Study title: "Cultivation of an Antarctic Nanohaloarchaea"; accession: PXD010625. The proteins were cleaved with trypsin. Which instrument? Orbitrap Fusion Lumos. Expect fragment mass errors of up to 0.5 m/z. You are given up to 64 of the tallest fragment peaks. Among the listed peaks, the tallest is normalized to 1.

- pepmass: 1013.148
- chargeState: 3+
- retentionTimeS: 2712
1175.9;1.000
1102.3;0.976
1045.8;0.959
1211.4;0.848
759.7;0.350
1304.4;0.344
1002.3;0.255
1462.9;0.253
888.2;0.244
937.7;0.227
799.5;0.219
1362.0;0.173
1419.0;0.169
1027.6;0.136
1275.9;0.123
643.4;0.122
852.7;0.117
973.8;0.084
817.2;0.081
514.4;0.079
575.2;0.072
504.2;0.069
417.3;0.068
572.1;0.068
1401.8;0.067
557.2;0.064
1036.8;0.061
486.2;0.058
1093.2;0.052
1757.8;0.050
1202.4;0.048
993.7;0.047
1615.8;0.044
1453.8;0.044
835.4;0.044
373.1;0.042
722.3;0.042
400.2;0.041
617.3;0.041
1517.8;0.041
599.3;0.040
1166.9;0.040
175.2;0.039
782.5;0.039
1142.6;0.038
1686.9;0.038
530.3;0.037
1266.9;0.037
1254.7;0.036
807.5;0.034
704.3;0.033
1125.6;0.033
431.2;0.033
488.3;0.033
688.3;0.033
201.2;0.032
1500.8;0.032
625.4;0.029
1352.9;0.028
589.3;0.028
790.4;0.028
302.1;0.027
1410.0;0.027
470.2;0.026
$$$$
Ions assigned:
mz,ion
175.2,y1 +R
417.3,y3 +LE
643.4,y5 +PE
799.5,y6 +R
1027.6,y8 +LD
514.4,y8^2+
1142.6,y9 +D
572.1,y9^2+
1517.8,y12 +VFE
759.7,y12^2+
817.2,y13^2+ +D
852.7,y14^2+ +A
888.2,y15^2+ +A
937.7,y16^2+ +V
1002.3,y17^2+ +E
1045.8,y18^2+ +S
1102.3,y19^2+ +L
1175.9,y20^2+ +F
1211.4,y21^2+ +A
1275.9,y22^2+ +E
1304.4,y23^2+ +G
1362.0,y24^2+ +D
1462.9,y26^2+ +SD
201.2,b2 +IS
431.2,b4 +DD
488.3,b5 +G
617.3,b6 +E
688.3,b7 +A
835.4,b8 +F
782.5,y6-17
1125.6,y9-17
1254.7,y10-17
1401.8,y11-17
1500.8,y12-17
1615.8,y13-17
1686.9,y14-17
1093.2,y19-18^2+
1352.9,y24-18^2+
1453.8,y26-18^2+
470.2,b5-18
599.3,b6-18
589.3,a6
1419.0,y25^2+ or y11
Putative peptide: ISDDGEAFLSEVAADVFEDLDRPELER [0.99]
PTMs: none; Elemental formula: C131H201N33O50; Calculated monoisotopic mass: 3036.4200 Da; Explained intensity: 89%; Bonds covered: 21 of 26; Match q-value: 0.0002; Neutral mass: 3036.422 Da